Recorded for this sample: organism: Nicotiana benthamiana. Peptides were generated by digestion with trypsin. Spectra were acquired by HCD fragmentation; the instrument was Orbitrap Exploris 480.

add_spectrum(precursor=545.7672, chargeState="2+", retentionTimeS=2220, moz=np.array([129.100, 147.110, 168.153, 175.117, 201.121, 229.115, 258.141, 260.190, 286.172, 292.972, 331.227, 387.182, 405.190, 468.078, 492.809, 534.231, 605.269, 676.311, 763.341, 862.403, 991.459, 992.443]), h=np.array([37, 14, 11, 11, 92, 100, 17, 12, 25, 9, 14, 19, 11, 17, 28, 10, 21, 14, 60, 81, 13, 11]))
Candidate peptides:
1. VEVSAAEEEK 99%
Elemental formula: C45H75N11O20; Share of listed intensity explained: 78%; Bonds covered: 8 of 9; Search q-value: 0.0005; Measured neutral mass: 1089.520 Da; Order not shown by the fragments: none
Interpreted peaks: 229.12 b2, 201.12 a2, 862.40 y8, 763.34 y7, 129.10 y1-H2O, 605.27 y5, 387.18 y3-H2O, 258.14 y2-H2O, 676.31 y6, 147.11 y1, 991.46 y9, 405.19 y3, 534.23 y4